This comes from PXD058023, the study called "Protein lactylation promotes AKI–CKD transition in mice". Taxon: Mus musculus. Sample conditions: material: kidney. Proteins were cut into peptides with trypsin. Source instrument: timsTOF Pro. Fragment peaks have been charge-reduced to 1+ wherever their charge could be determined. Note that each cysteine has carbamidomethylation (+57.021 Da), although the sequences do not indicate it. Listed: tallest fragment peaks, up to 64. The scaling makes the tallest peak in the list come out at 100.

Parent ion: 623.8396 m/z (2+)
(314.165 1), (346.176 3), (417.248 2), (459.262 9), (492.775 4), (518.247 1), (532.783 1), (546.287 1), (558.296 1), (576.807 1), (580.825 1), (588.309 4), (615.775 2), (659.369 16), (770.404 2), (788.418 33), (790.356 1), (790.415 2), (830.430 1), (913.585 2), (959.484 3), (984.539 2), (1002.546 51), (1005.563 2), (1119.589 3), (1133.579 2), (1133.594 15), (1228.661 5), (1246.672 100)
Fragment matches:
y(3) +EIR: 417.248
y(4) +E: 546.287
y(5) +L: 659.369
y(6) +E: 788.418
y(7) +K[hydroxyisobutyryl]: 1002.546
y(8) +M: 1133.594
b(3) +LMK[hydroxyisobutyryl]: 459.262
b(4) +E: 588.309
b(6) +LE: 830.430
b(7) +E: 959.484
y(6)-H2O: 770.404
y(7)-H2O: 984.539
y(7)-H2O++: 492.775
y(8)-H2O++: 558.296
precursor: 1246.672
Peptide call: LMK[hydroxyisobutyryl]ELEEIR (prob. 90%)
PTMs: hydroxyisobutyrylation on K3 | Calculated monoisotopic mass: 1245.6639 Da | Backbone bonds with an ion: 7 of 8 | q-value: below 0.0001 | Protein match: Ubiquitin-conjugating enzyme E2 L3 (Ube2l3, P68037) | Location: 7-15 | Precursor neutral mass: 1245.665 Da | Order not shown by the fragments: I8-R9